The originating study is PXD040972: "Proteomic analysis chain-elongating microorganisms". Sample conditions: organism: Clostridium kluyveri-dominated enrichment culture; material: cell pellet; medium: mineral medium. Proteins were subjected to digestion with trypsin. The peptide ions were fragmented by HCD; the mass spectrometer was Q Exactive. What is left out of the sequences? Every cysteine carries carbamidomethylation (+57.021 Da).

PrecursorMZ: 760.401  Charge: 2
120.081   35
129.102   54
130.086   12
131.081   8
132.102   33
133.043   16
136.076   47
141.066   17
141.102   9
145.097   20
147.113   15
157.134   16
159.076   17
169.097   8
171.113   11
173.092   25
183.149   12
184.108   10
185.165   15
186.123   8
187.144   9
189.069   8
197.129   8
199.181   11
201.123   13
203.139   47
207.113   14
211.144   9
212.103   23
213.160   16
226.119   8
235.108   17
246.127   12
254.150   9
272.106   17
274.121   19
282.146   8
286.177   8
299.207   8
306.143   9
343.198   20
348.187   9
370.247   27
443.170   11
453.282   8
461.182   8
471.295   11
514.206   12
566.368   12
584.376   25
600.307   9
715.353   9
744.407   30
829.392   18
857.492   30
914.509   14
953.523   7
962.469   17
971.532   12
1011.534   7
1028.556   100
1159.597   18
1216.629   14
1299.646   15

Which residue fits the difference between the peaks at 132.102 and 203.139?
The difference is 71.037, which corresponds to alanine (A), residue mass 71.037.

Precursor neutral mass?
With 1.00728 as the proton mass, (m/z − 1.00728) × 2 = 1518.787 Da.

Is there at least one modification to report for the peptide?
Modifications to report: none.

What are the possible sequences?
KGLATLCIGGGMGTAL - almost certain, 99%

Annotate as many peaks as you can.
{"1028.556": "b11", "203.139": "y2", "132.102": "y1", "744.407": "b7", "857.492": "b8", "370.247": "b4", "173.092": "internal AT", "584.376": "b6", "343.198": "y4-H2O", "145.097": "internal AT-CO", "274.121": "internal LC", "1159.597": "b12", "159.076": "internal GT", "141.066": "internal GT-H2O", "133.043": "C(cam) immonium", "1299.646": "b14-H2O", "1216.629": "b13", "914.509": "b9", "971.532": "b10", "246.127": "internal LC-CO", "566.368": "b6-H2O", "471.295": "b5", "171.113": "internal GL", "600.307": "b13-NH3²⁺", "189.069": "internal GM", "286.177": "y3-H2O", "453.282": "b5-H2O", "131.081": "internal GT-CO", "186.123": "b2", "299.207": "b3", "169.097": "b2-NH3", "953.523": "b10-H2O", "1011.534": "b11-NH3"}